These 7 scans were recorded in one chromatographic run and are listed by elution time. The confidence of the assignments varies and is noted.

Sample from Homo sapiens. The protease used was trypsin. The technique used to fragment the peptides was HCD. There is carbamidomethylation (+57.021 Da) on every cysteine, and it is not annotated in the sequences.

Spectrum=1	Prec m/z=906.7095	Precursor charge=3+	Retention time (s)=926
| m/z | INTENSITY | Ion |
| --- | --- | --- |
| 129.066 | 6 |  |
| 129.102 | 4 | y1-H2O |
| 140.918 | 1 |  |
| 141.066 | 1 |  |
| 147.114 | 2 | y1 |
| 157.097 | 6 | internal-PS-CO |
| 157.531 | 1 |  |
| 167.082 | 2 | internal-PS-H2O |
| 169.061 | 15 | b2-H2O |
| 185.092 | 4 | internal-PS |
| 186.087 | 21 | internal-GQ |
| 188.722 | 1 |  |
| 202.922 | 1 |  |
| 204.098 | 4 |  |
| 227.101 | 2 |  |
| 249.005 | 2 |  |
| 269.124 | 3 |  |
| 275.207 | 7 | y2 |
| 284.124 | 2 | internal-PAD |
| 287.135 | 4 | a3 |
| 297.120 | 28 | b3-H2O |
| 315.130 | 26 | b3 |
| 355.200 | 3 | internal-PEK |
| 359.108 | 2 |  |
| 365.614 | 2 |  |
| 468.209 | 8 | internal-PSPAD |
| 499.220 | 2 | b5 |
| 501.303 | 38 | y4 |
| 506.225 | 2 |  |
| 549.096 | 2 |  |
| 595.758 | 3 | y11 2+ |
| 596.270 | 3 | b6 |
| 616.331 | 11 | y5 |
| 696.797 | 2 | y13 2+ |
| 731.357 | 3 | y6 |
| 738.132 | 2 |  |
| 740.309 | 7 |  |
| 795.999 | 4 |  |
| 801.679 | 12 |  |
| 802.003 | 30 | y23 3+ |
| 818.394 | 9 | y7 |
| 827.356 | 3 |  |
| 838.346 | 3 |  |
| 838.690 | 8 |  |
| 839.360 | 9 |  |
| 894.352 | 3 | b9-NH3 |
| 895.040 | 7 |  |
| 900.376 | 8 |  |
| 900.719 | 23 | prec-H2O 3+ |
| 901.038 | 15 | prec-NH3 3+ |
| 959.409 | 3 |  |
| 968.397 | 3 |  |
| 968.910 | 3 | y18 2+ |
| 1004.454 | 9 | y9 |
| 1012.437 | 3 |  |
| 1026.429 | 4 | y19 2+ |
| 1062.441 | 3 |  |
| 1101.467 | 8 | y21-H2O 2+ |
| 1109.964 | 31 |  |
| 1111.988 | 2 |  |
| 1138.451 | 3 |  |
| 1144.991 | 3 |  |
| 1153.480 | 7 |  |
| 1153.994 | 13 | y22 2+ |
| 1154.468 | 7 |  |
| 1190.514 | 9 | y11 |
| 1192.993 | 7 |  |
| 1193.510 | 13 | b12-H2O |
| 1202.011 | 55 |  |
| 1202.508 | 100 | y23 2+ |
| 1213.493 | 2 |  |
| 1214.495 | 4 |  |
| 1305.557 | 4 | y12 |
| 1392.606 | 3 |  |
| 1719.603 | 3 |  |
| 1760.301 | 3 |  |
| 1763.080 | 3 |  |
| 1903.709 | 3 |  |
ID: EGQPSPADEKGN[Deamidated]DSDGEGESDDPEKK
Posterior probability: 90%
Could also be: EGQPSPADEKGNDSDGEGESDDPEKK via the M+1 peak [5%]
The 1 Da shift has two readings: isotope or deamidation.
Cleavages seen: 16 of 25
Organism: Homo sapiens
Residues whose order the peaks leave open: E1-Q3, E9-D13, G16-E17, G18-E19, P23-E24

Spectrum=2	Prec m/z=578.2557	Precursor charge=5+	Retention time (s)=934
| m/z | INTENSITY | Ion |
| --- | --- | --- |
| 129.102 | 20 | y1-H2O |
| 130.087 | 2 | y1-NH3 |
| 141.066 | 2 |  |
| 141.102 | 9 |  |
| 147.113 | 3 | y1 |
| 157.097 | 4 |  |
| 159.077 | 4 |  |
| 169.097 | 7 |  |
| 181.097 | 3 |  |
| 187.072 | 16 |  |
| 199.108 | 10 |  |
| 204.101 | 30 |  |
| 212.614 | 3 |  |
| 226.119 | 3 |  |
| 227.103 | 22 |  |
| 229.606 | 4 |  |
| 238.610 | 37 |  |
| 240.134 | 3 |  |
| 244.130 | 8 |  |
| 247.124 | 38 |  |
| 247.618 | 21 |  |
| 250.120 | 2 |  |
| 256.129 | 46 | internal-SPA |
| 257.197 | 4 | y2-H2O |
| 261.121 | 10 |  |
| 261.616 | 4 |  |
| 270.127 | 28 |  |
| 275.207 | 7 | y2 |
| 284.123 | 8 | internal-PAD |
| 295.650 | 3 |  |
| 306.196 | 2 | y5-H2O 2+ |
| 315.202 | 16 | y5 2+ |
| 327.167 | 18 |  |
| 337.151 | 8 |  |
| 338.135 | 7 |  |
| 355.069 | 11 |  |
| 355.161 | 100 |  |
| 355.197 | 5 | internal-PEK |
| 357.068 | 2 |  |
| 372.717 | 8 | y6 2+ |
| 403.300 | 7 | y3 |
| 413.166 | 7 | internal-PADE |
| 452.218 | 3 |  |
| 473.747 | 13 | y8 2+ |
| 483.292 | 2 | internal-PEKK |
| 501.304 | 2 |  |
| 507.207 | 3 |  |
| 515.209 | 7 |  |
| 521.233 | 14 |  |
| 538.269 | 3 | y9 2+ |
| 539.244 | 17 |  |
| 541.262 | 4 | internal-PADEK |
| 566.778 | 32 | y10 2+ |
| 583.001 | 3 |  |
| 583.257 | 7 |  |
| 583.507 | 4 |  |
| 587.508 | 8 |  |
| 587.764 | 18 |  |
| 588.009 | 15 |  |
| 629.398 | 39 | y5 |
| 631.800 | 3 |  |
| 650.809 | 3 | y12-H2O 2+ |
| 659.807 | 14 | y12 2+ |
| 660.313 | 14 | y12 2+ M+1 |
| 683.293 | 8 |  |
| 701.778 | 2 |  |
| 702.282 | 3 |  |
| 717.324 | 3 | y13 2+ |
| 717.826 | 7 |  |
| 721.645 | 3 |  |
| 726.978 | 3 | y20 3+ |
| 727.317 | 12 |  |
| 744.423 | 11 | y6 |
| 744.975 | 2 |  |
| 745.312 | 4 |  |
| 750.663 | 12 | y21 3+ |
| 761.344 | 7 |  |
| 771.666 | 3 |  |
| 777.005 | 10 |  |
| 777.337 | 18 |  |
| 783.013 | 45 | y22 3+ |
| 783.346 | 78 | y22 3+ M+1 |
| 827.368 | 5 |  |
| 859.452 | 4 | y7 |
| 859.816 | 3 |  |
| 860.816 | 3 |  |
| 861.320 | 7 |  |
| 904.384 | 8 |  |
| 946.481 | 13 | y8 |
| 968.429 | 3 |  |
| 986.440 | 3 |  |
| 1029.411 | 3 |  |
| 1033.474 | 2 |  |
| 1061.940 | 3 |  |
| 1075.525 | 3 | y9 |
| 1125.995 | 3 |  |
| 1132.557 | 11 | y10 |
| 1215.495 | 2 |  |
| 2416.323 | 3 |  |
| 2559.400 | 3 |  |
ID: [Acetyl]-EGQPSPADEKGNDSDGEGESDDPEKKK
Posterior probability: 99%
Cleavages seen: 14 of 26
Organism: Homo sapiens
Residues whose order the peaks leave open: E1-S5, D8-S14, G16-E17, P23-E24

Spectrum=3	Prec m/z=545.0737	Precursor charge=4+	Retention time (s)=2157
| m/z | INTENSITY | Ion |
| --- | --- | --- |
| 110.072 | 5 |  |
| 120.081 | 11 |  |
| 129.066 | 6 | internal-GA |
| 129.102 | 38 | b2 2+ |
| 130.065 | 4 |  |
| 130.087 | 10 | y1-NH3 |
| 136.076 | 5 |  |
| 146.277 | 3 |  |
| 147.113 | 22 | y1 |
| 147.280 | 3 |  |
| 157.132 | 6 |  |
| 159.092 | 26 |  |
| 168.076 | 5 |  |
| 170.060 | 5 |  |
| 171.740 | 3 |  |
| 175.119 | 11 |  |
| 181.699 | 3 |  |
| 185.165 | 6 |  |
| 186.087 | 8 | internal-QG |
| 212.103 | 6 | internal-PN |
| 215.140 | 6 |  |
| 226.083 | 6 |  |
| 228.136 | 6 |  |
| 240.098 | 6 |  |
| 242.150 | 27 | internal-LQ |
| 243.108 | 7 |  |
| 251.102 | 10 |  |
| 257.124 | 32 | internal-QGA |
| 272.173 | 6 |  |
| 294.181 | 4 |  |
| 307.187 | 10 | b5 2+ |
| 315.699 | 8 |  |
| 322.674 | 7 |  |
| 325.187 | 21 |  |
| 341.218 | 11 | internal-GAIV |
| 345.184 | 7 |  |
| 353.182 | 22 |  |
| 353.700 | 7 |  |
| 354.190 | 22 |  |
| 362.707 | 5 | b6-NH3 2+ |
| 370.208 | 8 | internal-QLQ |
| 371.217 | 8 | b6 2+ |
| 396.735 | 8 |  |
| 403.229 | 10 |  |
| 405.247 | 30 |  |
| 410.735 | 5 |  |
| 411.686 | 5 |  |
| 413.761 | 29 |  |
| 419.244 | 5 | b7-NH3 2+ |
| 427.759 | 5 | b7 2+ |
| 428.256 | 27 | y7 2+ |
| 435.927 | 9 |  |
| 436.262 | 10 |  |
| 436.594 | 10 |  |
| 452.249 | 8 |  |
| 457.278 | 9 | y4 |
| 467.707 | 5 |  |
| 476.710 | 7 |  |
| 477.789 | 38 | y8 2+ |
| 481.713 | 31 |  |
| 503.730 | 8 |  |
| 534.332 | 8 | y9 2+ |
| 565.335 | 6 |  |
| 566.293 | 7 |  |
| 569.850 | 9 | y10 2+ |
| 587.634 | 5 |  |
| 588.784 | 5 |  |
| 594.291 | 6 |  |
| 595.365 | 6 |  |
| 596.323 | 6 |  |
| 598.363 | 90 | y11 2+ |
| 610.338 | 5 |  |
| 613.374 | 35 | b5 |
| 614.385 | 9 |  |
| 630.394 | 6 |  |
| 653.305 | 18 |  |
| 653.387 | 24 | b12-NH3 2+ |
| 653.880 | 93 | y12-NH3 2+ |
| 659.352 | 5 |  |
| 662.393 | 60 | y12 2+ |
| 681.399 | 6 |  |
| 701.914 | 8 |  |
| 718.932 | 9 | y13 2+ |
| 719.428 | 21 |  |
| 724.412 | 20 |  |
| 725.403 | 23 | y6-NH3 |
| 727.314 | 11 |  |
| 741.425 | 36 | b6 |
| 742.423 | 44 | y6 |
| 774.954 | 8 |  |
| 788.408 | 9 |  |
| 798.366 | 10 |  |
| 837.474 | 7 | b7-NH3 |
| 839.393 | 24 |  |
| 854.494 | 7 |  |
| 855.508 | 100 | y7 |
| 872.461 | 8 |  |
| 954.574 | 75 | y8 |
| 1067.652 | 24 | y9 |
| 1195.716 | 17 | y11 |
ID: KKLQN[Deamidated]QLQGAIVIERPNVK
Posterior probability: 40%
Could also be: KKLQ[Deamidated]NQLQGAIVIERPNVK [35%]; KKLQNQ[Deamidated]LQGAIVIERPNVK [20%]
Same sequence; the site is what is uncertain.
Organism: Homo sapiens

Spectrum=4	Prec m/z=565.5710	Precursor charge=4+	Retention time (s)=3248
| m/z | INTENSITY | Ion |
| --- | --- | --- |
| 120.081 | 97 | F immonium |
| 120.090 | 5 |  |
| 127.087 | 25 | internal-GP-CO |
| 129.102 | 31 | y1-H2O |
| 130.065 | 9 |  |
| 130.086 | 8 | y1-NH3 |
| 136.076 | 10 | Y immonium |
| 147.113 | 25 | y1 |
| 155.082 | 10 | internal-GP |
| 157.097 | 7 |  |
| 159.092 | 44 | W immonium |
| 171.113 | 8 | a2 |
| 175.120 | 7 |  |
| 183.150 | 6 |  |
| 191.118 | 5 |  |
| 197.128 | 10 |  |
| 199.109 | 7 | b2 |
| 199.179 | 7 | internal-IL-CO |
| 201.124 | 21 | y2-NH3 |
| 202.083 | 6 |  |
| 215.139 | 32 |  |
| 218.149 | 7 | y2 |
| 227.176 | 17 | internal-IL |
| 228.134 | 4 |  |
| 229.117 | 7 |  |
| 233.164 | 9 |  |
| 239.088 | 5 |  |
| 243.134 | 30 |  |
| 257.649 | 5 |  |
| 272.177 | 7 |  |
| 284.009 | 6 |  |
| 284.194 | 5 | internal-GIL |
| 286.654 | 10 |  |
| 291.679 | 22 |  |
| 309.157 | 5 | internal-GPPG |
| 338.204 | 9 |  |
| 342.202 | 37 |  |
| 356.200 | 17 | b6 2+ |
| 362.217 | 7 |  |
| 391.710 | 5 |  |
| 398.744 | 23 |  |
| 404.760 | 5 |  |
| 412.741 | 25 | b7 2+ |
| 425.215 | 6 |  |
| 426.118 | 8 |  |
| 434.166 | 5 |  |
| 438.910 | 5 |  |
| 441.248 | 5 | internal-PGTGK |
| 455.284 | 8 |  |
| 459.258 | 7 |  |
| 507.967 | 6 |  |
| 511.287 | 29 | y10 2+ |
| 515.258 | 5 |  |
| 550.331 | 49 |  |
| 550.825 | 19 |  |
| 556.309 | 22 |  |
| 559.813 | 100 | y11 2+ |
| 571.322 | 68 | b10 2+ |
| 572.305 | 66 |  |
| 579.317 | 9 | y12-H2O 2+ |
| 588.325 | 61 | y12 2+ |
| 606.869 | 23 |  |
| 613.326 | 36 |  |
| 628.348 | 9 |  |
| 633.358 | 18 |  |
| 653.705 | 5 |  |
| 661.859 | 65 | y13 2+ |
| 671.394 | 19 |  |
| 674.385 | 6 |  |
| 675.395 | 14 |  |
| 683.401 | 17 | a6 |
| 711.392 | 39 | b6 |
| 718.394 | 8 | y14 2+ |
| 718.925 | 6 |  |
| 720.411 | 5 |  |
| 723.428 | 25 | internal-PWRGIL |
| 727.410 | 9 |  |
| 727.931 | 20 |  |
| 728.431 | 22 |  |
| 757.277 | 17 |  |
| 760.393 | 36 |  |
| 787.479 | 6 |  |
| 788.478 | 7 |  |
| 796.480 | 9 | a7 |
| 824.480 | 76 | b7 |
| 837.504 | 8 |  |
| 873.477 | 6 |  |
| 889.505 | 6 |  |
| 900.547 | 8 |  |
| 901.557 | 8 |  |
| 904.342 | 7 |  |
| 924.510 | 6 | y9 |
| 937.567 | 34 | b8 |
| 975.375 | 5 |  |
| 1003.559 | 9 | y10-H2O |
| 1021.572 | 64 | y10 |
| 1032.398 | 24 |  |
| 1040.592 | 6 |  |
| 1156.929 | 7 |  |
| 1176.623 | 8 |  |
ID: TPWRGILLFGPPGTGKSYLAK
Posterior probability: 99%
Cleavages seen: 10 of 20
Residues whose order the peaks leave open: T1-P2, W3-I6, G13-L19

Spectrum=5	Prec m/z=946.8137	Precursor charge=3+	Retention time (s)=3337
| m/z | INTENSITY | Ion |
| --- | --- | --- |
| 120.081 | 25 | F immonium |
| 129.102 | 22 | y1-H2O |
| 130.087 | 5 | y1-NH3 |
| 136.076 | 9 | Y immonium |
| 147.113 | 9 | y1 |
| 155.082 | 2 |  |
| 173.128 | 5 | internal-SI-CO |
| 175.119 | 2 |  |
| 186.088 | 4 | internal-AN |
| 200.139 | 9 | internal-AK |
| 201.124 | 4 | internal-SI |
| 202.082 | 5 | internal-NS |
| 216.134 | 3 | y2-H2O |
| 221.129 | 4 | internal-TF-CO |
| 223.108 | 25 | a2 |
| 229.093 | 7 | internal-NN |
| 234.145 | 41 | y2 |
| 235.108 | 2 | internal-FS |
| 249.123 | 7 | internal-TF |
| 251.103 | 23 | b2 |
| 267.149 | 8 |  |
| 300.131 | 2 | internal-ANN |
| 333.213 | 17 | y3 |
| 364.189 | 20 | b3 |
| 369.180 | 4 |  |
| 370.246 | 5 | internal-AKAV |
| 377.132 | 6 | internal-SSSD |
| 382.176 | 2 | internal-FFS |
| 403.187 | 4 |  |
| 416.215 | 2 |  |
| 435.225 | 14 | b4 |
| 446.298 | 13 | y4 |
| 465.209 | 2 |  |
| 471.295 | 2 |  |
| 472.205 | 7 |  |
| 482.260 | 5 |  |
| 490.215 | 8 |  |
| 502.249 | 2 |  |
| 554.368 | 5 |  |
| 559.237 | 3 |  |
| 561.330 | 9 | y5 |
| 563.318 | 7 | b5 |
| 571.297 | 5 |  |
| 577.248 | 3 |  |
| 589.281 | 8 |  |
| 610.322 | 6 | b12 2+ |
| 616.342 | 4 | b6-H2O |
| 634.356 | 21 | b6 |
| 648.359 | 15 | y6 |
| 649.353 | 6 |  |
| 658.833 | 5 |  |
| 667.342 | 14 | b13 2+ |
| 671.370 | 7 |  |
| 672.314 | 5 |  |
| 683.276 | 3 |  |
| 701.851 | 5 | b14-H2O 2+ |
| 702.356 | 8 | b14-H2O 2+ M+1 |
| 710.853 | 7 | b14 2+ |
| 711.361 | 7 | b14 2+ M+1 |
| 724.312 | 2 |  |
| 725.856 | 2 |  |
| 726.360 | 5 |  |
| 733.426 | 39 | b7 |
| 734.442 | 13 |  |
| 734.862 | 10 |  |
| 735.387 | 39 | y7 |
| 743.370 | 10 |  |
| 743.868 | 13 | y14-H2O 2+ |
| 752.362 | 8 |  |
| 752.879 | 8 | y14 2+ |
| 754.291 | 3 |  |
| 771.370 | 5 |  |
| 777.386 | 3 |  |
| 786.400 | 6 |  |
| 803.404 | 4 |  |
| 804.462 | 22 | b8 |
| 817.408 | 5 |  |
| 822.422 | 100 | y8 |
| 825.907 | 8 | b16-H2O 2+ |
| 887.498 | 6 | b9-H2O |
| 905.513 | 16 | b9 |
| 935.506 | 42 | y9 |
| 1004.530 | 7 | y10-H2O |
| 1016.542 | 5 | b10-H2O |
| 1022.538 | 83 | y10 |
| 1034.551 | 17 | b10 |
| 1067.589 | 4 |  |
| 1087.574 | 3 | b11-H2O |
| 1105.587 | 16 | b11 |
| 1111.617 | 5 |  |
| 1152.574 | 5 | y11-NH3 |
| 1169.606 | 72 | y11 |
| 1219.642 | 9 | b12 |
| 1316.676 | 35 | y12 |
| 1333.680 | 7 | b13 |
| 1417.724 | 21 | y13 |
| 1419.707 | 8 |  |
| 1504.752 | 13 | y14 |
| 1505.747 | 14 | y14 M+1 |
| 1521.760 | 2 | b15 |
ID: SYLAKAVATEANNSTFFSISSSDLVSK via the M+1 peak
Posterior probability: 90%
Cleavages seen: 25 of 26
Organism: Homo sapiens
Residues whose order the peaks leave open: S1-Y2

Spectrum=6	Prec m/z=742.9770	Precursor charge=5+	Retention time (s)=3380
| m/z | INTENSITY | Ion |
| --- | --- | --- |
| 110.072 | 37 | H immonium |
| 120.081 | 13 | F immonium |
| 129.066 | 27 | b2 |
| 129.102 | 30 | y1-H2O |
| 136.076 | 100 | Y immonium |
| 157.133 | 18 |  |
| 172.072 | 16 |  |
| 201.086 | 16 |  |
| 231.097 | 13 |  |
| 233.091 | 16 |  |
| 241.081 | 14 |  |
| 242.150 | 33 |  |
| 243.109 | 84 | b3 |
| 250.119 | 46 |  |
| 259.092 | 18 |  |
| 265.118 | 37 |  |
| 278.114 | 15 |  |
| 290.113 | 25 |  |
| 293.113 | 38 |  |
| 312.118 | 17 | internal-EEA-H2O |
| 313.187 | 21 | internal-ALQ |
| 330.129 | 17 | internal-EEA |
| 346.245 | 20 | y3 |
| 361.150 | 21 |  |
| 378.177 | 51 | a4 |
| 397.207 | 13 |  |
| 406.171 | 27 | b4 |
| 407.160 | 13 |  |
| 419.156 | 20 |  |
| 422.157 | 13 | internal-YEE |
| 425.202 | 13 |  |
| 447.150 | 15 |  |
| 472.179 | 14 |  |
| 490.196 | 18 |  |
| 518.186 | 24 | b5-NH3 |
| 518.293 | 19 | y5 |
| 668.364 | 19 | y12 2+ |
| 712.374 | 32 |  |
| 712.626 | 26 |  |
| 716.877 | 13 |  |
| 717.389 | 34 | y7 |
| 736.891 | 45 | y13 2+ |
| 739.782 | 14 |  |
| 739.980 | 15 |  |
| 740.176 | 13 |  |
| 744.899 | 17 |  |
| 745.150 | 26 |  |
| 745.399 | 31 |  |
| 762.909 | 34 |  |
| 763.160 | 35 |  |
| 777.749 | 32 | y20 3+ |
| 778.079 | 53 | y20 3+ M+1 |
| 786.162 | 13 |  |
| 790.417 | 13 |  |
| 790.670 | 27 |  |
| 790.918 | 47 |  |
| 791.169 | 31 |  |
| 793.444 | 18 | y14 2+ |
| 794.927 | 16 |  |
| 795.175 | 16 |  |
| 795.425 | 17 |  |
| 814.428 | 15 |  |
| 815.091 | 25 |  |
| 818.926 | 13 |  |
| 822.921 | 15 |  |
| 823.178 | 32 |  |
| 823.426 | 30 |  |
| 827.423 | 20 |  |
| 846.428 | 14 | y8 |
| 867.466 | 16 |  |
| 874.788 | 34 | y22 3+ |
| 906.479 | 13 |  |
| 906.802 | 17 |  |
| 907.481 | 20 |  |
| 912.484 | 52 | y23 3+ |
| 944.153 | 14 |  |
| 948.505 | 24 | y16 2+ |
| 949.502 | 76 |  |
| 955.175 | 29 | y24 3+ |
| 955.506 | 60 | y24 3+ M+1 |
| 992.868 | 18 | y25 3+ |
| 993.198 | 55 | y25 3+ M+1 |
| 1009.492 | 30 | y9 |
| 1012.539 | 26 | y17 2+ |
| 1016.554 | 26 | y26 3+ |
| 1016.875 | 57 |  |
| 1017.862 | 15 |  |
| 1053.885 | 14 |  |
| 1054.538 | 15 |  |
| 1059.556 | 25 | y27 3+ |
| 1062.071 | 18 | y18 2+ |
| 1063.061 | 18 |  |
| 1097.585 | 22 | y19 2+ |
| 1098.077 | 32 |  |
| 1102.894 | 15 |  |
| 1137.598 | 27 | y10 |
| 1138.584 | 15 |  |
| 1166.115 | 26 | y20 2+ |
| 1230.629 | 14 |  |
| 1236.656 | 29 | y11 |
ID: AGNYEEALQLYQHAVQYFLHVVKYEAQGDKAK
Posterior probability: 99%
Cleavages seen: 24 of 31
Organism: Homo sapiens
Residues whose order the peaks leave open: A1-G2, Y11-Q12, Y17-F18, A26-Q27, G28-D29, K30-K32

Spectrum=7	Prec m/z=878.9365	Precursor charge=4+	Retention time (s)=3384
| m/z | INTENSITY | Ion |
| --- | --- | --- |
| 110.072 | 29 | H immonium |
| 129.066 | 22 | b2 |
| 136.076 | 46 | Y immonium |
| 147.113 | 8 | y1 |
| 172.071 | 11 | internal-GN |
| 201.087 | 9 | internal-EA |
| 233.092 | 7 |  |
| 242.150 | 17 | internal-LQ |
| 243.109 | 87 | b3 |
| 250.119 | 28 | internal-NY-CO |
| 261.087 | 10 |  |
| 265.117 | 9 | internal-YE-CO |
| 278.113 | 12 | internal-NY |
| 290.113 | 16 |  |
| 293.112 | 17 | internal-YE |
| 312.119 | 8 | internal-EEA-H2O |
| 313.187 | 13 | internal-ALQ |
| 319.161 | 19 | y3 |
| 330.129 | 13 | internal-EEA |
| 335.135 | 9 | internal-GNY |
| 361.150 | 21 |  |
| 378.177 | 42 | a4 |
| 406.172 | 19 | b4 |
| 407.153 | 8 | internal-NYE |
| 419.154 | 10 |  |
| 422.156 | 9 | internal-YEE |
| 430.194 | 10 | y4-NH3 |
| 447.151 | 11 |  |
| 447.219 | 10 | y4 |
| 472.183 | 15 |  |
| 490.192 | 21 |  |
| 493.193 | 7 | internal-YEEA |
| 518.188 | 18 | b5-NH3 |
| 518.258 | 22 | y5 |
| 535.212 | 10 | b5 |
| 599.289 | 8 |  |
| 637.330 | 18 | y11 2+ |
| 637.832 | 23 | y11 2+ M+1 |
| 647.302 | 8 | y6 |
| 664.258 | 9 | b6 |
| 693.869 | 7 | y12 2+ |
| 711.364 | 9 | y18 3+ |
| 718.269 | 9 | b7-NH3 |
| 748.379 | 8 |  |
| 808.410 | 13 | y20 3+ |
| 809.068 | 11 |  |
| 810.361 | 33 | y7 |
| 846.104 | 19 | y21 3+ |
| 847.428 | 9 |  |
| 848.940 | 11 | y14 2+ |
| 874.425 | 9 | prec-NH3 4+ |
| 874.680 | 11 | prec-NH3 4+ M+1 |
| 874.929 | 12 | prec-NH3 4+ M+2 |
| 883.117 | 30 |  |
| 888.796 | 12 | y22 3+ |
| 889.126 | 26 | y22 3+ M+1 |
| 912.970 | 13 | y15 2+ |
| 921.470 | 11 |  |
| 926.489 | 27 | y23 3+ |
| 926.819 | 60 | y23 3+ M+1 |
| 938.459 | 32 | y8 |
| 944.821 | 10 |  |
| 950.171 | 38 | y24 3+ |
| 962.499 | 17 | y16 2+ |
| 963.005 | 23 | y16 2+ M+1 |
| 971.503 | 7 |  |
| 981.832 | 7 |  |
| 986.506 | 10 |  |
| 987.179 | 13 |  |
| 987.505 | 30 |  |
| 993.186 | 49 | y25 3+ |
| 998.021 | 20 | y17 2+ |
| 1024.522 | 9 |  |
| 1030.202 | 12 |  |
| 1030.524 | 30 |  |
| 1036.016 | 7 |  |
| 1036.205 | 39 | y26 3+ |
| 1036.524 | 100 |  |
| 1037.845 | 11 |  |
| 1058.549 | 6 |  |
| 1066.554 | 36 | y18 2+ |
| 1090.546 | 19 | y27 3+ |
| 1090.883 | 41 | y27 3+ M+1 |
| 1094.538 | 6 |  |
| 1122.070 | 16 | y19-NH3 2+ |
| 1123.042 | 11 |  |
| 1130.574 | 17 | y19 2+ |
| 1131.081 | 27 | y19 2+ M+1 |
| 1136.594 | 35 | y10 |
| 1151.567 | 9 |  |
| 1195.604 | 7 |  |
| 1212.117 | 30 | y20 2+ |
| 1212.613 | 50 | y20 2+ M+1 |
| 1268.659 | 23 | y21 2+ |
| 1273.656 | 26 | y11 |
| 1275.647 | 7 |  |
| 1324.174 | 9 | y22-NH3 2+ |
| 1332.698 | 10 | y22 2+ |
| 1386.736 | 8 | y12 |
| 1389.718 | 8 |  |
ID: AGNYEEALQLYQHAVQYFLHVVKYEAQGDK via the M+1 peak
Posterior probability: 65%
Could also be: AGNYEEALQ[Deamidated]LYQHAVQYFLHVVKYEAQGDK [20%]
Organism: Homo sapiens